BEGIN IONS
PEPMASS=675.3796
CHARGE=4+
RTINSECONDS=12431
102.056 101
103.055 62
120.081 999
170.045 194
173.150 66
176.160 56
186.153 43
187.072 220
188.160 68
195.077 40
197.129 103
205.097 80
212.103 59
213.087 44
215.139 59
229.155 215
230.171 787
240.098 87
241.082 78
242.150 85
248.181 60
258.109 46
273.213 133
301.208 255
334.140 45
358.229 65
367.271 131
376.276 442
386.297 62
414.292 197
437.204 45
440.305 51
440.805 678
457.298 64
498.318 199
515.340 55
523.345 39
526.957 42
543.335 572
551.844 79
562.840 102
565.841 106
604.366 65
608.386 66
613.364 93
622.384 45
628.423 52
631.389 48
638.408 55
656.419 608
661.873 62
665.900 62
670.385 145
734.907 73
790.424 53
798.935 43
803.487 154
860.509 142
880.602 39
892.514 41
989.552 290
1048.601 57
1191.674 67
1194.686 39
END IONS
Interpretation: [+229.1629]-AIELFGEIQENTEDFK[+229.1629]K[+229.1629]
Certainty: 0.99
Modifications: a TMT 6/10/11-plex tag on the N-terminus, a TMT 6/10/11-plex tag on K16 and a TMT 6/10/11-plex tag on K17; Chemical formula: C114[13C]12H199N24[15N]3O37; Monoisotopic mass: 2697.4834 Da; Mass error: +2.2 ppm; Explained intensity: 77%; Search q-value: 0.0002
Fragment matches:
102.056 → imm E
120.081 → imm F
187.072 → internal-GE
205.097 → internal-FG
230.171 → tag ion
240.098 → internal-QE-H2O
242.150 → internal-IQ
258.109 → internal-QE
273.213 → a1
301.208 → b1
334.140 → internal-FGE
367.271 → y2++
376.276 → y1
386.297 → a2
414.292 → b2
440.805 → y3++
498.318 → y4++
515.340 → a3
543.335 → b3
562.840 → y5++
613.364 → y6++
628.423 → a4
638.408 → b4-H2O
656.419 → b4
661.873 → y7-NH3++
670.385 → y7++
734.907 → y8++
790.424 → y9-NH3++
798.935 → y9++
803.487 → b5
860.509 → b6
880.602 → y3
989.552 → b7

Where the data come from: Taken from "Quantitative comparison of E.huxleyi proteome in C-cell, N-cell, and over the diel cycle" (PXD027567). Sample origin: Emiliania huxleyi. The protease used was trypsin. Data were collected with HCD fragmentation on Q Exactive HF.